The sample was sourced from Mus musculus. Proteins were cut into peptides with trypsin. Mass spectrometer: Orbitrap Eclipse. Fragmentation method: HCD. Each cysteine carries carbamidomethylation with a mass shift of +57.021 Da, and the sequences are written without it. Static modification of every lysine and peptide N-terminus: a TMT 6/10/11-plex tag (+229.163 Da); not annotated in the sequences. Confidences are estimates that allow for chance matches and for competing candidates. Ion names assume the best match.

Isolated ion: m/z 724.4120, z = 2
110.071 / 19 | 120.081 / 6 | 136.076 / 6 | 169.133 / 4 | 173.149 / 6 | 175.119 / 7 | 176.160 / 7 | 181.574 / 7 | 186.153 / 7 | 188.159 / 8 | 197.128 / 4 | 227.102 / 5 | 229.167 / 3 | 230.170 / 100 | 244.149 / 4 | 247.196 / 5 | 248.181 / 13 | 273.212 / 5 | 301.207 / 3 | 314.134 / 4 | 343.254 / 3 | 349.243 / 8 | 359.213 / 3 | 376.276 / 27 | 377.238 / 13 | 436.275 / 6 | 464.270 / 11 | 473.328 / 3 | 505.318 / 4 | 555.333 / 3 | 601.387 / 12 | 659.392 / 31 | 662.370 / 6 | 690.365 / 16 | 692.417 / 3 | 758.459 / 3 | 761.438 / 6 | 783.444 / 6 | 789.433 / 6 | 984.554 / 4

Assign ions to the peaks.
376.276 [y1+ +K]; 505.318 [y2+ +Q[Deamidated]]; 659.392 [y4+ +PG]; 758.459 [y5+ +V]; 984.554 [y7+ +PE]; 377.238 [b1+ +F]; 464.270 [b2+ +S]; 690.365 [b4+ +PE]; 789.433 [b5+ +V]; 349.243 [a1+]; 436.275 [a2+]; 662.370 [a4+]; 761.438 [a5+]; 314.134 [SPE internal]; 120.081 [immonium F]; 230.170 [cleaved tag]

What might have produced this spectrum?
FSPEVPGQ[Deamidated]K
Confidence: 99%
Not ruled out: none in contention

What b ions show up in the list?
b1, b2, b4 and b5.

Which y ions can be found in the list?
y1, y2, y4, y5 and y7.

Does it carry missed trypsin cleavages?
It has none.

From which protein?
Microtubule-associated protein 1B (Map1b, P14873), residues 90 to 98.